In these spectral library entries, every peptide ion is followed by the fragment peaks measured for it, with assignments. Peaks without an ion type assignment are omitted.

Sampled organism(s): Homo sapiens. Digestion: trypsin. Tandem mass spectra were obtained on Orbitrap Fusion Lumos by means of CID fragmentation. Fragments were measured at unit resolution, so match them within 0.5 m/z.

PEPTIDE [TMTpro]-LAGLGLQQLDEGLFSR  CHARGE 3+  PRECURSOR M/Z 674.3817
262.19 : 16 <y2>
409.28 : 43 <y3>
415.30 : 23 <b6(2+)>
418.31 : 12 <b1>
543.34 : 34 <b8(2+)>
579.45 : 30 <y5>
580.41 : 12 <y5 13C>
599.98 : 100 <b9(2+)>
659.42 : 14 <b4>
708.32 : 11 <y6>
716.53 : 30 <b5>
721.89 : 21 <b11(2+)>
750.60 : 56 <b12(2+)>
807.05 : 54 <b13(2+)>
823.48 : 49 <y7>
824.40 : 18 <y7 13C>
829.61 : 19 <b6>
830.45 : 12 <b6 13C>
880.53 : 46 <b14(2+)>
924.01 : 13 <b15(2+)>
936.59 : 22 <y8>
1064.58 : 13 <y9>
Match confidence: near certain

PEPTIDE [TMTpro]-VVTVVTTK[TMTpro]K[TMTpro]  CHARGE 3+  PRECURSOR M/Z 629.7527
404.32 : 23 <b1>
451.35 : 27 <y1>
503.43 : 10 <b2>
543.51 : 21 <y4(2+)>
604.44 : 10 <b3>
624.01 : 13 <precursor-H2O(3+)>
693.03 : 11 <y7(2+)>
719.05 : 20 <b8(2+)>
742.72 : 43 <y8(2+)>
865.61 : 100 <y2-H2O>
Match confidence: near certain

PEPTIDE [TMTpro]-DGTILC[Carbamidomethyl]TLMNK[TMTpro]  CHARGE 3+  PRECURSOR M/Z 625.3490
451.36 : 37 <y1>
533.29 : 11 <b7(2+)>
548.37 : 13 <y2-NH3>
565.43 : 44 <y2>
566.39 : 10 <y2 13C>
580.83 : 100 <b8-H2O(2+)>
590.02 : 82 <b8(2+)>
619.44 : 29 <precursor-H2O(3+)>
655.57 : 53 <b9(2+)>
679.45 : 15 <y3-NH3>
691.48 : 5 <b4>
696.44 : 31 <y3>
697.48 : 5 <y3 13C>
703.53 : 8 <b10-H2O(2+)>
712.41 : 6 <b10(2+)>
804.53 : 6 <b5>
Match confidence: near certain